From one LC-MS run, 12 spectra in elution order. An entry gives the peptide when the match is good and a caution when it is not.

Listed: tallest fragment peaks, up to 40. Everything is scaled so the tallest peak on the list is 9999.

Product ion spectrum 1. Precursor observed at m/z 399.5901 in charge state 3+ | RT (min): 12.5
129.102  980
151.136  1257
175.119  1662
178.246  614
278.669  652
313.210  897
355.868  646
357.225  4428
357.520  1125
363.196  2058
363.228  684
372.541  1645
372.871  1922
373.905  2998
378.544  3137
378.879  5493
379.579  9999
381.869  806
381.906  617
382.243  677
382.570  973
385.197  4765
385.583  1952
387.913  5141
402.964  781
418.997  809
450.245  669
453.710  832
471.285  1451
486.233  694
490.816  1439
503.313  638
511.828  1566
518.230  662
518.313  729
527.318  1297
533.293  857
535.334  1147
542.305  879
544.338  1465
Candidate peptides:
  RRLNRGLRR - 90%
Modified residues: none | Mass error: -0.1 ppm | Source protein: Small ribosomal subunit protein uS19 (RPS15, P62841)
Ion assignments:
175.119: y1
313.210: b2
503.313: b8-NH3++
511.828: b8++

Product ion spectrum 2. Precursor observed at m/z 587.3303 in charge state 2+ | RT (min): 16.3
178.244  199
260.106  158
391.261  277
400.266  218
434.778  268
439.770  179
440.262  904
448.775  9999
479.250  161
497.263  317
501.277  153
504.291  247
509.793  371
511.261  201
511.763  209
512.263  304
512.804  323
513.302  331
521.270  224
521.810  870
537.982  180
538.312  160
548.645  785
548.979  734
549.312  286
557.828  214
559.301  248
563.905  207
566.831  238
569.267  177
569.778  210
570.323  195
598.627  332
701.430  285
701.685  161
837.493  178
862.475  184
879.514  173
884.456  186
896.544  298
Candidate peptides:
  RRLKVQDQM - 90%
Modified residues: none | Mass error: +1.1 ppm | Source protein: Nucleoporin p54 (NUP54, Q7Z3B4)
Ion assignments:
260.106: y2-H2O
391.261: b6++
439.770: b7-H2O++
440.262: b7-NH3++
448.775: b7++
504.291: b8-NH3++
512.804: b8++
513.302: b8++ 13C
879.514: b7-NH3
896.544: b7

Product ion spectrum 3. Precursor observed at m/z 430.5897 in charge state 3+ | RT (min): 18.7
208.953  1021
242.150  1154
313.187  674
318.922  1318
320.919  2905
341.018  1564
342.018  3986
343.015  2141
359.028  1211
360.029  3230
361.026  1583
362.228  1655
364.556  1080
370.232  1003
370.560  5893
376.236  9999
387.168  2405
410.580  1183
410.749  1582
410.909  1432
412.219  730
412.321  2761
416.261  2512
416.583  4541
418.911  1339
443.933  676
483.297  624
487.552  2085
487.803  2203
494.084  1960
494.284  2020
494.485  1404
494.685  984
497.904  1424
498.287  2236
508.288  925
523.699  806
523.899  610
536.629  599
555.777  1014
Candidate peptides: no confident match

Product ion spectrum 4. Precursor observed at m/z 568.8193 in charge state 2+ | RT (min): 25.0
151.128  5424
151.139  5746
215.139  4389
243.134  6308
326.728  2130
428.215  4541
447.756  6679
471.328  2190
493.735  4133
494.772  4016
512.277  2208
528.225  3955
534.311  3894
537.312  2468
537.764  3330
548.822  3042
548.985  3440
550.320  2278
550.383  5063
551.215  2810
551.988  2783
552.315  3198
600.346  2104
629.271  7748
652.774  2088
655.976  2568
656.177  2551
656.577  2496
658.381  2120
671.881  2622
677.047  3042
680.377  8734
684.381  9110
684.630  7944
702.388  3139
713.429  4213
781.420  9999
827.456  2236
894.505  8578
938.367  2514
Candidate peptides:
  IEITGAGGKKY - 99%
Modified residues: none | Mass error: +0.3 ppm | Source protein: Deoxynucleoside triphosphate triphosphohydrolase SAMHD1 (SAMHD1, Q9Y3Z3)
Ion assignments:
215.139: a2
243.134: b2
447.756: y9++
512.277: y10++
552.315: y5
680.377: y7
781.420: y8
827.456: b9
894.505: y9

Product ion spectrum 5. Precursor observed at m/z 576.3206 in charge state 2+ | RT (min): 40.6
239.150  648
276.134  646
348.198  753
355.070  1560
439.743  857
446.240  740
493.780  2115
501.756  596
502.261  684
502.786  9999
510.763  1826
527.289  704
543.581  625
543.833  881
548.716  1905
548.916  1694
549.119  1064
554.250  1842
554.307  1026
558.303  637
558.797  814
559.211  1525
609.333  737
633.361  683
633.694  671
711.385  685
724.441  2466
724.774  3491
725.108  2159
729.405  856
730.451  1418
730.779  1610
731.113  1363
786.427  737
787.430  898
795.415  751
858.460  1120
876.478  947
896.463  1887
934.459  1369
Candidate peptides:
  VRTWSVTRF - 90%
Modified residues: none | Mass error: +1.7 ppm | Source protein: SH3KBP1-binding protein 1 (SHKBP1, Q8TBC3)
Ion assignments:
239.150: b2-NH3
493.780: b8++
609.333: y5
729.405: b6
795.415: y6
896.463: y7

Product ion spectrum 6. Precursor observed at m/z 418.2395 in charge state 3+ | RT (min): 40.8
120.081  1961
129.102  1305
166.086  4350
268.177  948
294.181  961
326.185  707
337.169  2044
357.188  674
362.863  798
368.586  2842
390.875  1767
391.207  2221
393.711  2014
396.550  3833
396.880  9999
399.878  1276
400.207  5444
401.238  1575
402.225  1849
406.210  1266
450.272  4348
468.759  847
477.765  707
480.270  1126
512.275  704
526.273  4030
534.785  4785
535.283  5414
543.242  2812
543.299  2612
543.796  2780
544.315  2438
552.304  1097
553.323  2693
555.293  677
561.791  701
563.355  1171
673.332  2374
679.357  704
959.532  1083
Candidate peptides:
  KRFEELGVKF - 90%
Modified residues: none | Mass error: -0.7 ppm | Source protein: Lactoylglutathione lyase (GLO1, Q04760)
Ion assignments:
120.081: imm(F)
166.086: y1
268.177: b2-NH3
294.181: y2
337.169: b5-NH3++
393.711: b6-NH3++
402.225: b6++
450.272: y4
480.270: b8++
543.299: b4-H2O
544.315: b9++
563.355: y5
673.332: b5-NH3
959.532: b8

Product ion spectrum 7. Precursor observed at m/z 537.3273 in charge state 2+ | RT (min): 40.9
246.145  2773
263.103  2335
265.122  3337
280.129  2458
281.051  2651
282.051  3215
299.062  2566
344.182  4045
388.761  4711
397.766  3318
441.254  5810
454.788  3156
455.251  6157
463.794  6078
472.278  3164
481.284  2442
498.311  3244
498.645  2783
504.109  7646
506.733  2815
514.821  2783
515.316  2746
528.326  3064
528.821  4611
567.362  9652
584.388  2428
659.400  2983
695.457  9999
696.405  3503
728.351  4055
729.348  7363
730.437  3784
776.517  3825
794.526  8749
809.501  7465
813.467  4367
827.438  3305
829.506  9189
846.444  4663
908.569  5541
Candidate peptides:
  IRTPVKVNF - 99%
Modified residues: none | Mass error: +0.7 ppm | Source protein: Nuclear factor of activated T-cells, cytoplasmic 2 (NFATC2, Q13469)
Ion assignments:
263.103: y2-NH3
280.129: y2
388.761: b7-H2O++
397.766: b7++
454.788: b8++
528.326: p-H2O++
567.362: b5
695.457: b6
776.517: b7-H2O
794.526: b7
908.569: b8
Probable co-eluting peptide: KRFQVAVNL [z=2] - y2 246.145, y5 515.316, b5 659.400, b6 730.437, b7 829.506

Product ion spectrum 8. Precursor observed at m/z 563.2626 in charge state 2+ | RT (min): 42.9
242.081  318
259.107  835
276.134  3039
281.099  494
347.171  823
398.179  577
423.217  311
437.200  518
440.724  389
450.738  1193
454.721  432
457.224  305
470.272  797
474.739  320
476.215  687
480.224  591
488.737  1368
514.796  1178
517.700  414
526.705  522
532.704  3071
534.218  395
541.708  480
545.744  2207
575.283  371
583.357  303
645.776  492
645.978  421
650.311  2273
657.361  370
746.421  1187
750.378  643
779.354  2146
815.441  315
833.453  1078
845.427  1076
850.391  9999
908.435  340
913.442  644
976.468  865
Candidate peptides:
  FQAEVNRMM - 99%
Modified residues: none | Mass error: -0.0 ppm | Source protein: Endoplasmin (HSP90B1, P14625)
Ion assignments:
259.107: b2-NH3
276.134: b2
281.099: y2
347.171: b3
423.217: b7++
437.200: y3
476.215: b4
480.224: b8-NH3++
488.737: b8++
534.218: y4-NH3
575.283: b5
650.311: y5
779.354: y6
845.427: b7
850.391: y7
976.468: b8

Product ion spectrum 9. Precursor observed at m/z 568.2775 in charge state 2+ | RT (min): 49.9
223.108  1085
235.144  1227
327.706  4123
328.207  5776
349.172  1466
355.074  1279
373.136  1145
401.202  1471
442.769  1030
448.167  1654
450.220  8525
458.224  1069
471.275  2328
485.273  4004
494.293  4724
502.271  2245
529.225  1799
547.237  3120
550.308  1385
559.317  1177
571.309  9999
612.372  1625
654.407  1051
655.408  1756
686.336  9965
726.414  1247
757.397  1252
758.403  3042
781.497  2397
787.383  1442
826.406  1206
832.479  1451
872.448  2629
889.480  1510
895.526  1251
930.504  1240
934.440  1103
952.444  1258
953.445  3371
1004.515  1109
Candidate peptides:
  SLQELDTSSGV - 90%
Modified residues: none | Mass error: -0.0 ppm | Source protein: Coronin-1A (CORO1A, P31146)
Ion assignments:
349.172: y4
450.220: y5
458.224: b4
547.237: y6-H2O
571.309: b5
686.336: b6
787.383: b7

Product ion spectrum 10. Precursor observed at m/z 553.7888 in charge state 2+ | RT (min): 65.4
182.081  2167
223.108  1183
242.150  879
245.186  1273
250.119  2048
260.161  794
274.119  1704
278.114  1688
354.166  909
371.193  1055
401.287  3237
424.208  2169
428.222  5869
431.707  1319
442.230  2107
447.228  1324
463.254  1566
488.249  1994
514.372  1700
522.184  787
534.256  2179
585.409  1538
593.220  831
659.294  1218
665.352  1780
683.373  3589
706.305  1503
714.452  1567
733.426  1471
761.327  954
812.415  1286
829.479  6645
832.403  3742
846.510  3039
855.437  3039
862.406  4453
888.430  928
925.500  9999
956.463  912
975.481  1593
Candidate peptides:
  AEQIIQEIY - 99%
Modified residues: none | Mass error: -2.3 ppm | Source protein: Transketolase (TKT, P29401)
Ion assignments:
182.081: y1
371.193: int(EQI)
424.208: y3
442.230: b4
534.256: y4-H2O
665.352: y5
683.373: b6
812.415: b7
925.500: b8
Probable co-eluting peptide: NYDEALRLL [z=2] - y2 245.186, b2 278.114, y3 401.287, y4 514.372, b4 522.184, y5 585.409, b5 593.220, b6 706.305, y6 714.452, y7 829.479, b7 862.406

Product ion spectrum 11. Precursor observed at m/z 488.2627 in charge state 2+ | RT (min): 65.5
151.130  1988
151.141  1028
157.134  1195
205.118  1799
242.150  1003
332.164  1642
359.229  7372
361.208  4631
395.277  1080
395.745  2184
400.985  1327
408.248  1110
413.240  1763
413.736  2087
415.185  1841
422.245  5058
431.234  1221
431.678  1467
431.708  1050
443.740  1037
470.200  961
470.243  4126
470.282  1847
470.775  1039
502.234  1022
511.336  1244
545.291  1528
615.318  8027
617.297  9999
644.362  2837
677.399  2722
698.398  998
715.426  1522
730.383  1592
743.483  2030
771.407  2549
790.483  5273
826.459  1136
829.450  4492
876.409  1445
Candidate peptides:
  TVMVGELVGA - 99%
Modified residues: none | Mass error: +0.2 ppm | Source protein: Nucleolar protein 58 (NOP58, Q9Y2X3)
Ion assignments:
332.164: b3
359.229: y4
431.234: b4
470.243: b5-H2O
545.291: y6
617.297: b6
644.362: y7
730.383: b7
829.450: b8

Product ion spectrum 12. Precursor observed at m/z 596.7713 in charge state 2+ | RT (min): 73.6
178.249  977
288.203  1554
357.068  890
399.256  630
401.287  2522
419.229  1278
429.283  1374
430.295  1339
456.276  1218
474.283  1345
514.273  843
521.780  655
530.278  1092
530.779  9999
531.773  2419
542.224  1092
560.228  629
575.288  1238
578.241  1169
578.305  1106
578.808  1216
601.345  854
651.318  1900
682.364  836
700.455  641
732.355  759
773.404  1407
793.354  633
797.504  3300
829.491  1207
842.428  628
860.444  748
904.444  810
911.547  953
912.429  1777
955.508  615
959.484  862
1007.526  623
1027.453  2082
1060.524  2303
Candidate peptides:
  KYMDINFDF - 90%
Modified residues: none | Mass error: +0.8 ppm
Ion assignments:
542.224: y4
651.318: b5
912.429: b7
1027.453: b8

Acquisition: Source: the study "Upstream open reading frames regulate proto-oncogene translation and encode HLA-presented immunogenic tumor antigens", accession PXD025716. Sample: Homo sapiens. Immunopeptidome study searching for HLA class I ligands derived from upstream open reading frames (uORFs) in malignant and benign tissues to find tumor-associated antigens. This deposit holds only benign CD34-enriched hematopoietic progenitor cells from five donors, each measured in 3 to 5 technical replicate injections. Recorded for this sample: material: CD34-enriched hematopoietic progenitor cells from mobilized blood; clinical group: benign (no hematological malignancy); extract: HLA class I peptides (W6/32 immunoaffinity); method: nano-LC-MS/MS, Orbitrap Fusion Lumos, CID, positive. The experiment did not involve protease digestion of the sample. Fragmentation | CID.